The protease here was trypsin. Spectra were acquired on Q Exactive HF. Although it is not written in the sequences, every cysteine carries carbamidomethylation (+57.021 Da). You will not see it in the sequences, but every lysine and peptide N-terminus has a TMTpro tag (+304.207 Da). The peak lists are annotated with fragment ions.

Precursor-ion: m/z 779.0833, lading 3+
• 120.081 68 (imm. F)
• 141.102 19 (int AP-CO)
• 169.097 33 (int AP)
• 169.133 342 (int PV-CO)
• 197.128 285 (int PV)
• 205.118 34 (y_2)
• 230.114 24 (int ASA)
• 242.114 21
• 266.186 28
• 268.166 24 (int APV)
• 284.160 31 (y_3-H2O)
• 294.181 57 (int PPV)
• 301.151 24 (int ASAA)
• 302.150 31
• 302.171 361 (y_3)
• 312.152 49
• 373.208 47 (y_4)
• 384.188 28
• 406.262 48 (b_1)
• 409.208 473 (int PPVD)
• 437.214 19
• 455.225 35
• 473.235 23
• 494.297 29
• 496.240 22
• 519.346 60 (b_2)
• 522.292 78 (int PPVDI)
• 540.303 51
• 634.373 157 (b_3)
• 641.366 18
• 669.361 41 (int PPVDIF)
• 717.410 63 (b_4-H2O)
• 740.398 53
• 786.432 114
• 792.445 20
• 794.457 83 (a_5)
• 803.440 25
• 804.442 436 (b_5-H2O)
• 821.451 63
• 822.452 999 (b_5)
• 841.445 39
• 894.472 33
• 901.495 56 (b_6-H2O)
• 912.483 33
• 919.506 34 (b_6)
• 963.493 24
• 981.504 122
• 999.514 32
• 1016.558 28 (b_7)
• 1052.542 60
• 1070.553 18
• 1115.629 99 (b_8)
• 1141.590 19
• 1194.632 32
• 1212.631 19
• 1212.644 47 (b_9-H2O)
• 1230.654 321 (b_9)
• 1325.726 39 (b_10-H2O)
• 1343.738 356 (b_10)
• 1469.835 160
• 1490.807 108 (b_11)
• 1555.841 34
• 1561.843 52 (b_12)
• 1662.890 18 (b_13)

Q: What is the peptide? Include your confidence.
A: TIDTSPPVDIFATASAAAPVS (prob. 0.99)

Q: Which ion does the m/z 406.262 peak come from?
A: The m/z 406.262 peak is b_1, meaning the first residue (T), charge 1+.

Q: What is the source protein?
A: Clathrin coat assembly protein AP180 (Snap91, Q05140), residues 321 to 341.

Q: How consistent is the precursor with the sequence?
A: Error in ppm: +0.1 (calculated m/z 779.0833).

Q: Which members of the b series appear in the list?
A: b1, b2, b3, b5, b6, b7, b8, b9, b10, b11, b12 and b13.